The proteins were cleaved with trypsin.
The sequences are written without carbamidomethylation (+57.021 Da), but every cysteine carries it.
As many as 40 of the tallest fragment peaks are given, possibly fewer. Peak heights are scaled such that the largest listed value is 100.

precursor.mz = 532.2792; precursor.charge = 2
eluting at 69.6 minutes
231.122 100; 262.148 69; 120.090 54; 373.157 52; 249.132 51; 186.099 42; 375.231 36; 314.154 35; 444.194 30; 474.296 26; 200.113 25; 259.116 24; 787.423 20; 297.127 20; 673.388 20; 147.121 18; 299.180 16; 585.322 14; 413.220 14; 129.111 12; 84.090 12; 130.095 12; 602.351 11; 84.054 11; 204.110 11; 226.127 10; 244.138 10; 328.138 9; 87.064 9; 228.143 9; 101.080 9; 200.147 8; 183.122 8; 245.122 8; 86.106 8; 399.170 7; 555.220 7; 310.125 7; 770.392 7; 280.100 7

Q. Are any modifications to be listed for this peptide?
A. Negative.

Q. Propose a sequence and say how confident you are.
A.
- EFNAQVIDK | almost certain, 99%

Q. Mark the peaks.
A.
373.16 b3-H2O
375.23 y3
444.19 b4-H2O
474.30 y4
585.32 y5-NH3
602.35 y5
673.39 y6
770.39 y7-NH3
787.42 y7

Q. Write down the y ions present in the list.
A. y3, y4, y5, y6 and y7.